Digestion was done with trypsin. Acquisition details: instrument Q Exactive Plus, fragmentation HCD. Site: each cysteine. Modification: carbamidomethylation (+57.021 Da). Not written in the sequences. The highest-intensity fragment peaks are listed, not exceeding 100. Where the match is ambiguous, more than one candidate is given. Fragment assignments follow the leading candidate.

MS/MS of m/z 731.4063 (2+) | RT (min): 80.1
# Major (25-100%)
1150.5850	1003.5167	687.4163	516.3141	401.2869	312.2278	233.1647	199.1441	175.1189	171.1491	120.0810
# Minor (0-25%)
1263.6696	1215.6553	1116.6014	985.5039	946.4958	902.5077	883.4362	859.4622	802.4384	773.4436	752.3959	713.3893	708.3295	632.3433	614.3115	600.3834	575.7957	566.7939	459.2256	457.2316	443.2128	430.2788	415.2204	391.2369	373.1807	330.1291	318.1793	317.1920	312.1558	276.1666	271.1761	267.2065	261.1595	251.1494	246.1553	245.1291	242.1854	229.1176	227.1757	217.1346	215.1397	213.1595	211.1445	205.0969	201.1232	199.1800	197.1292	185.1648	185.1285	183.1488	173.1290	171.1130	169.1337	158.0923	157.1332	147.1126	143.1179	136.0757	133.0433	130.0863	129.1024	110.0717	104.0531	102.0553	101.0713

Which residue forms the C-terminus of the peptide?
R = arginine.

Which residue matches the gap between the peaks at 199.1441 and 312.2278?
The gap equals 113.0837 and corresponds to leucine or isoleucine (L/I), which has a residue mass of 113.0841.

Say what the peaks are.
120.0810 = F immonium, 143.1179 = int. GL-CO, 157.1332 = int. LA-CO, 158.0923 = y1-NH3, 171.1130 = int. GL, 171.1491 = a2, 175.1189 = y1, 185.1285 = int. LA, 185.1648 = int. VI-CO, 199.1441 = b2, 199.1800 = int. LL-CO, 205.0969 = int. FG, 213.1595 = int. VI, 227.1757 = int. LL, 233.1647 = int. IF-CO, 246.1553 = y2, 261.1595 = int. IF, 312.2278 = b3, 317.1920 = y3, 318.1793 = int. IFG, 430.2788 = y4, 516.3141 = b5, 566.7939 = y12-H2O(2+), 575.7957 = y12(2+), 600.3834 = y6, 632.3433 = y13(2+), 687.4163 = y7, 802.4384 = y8, 859.4622 = y9, 946.4958 = y10, 985.5039 = y11-H2O, 1003.5167 = y11, 1150.5850 = y12, 1263.6696 = y13

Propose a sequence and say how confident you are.
- VVIFGSGDSGLLAAR: 0.99